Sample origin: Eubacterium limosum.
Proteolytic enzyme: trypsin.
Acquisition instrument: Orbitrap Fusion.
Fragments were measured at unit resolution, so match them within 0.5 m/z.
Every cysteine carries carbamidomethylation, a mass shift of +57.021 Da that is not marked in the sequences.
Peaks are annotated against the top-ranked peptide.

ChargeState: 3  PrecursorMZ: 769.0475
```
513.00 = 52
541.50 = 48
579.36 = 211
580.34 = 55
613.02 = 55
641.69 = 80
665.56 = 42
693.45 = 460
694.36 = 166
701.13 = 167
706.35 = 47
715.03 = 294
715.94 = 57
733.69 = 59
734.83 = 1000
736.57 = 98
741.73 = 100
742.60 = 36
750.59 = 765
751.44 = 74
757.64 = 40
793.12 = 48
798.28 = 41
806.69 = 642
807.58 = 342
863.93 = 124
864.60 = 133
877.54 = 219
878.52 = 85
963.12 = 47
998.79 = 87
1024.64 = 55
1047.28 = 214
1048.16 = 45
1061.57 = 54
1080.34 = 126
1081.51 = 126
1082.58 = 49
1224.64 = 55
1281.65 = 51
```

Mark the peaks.
579.36	y5
693.45	y6
877.54	y8
1024.64	y9
513.00	y9(2+)
541.50	y10(2+)
1047.28	y18(2+)
751.44	b7
1061.57	b9
1224.64	b10
613.02	b10(2+)
1281.65	b11
715.03	b12(2+)
750.59	b13(2+)
863.93	b15(2+)
963.12	b17(2+)
998.79	b18(2+)
1080.34	b19(2+)
741.73	b13-H2O(2+) or b13-NH3(2+)
806.69	y7 or b14(2+)
580.34	y5 iso1
694.36	y6 iso1
878.52	y8 iso1

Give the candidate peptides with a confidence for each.
IVSNEAHYFYGFAINPTAYK
How sure: 99%

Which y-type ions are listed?
y5, y6, y8, y9, y10 and y18.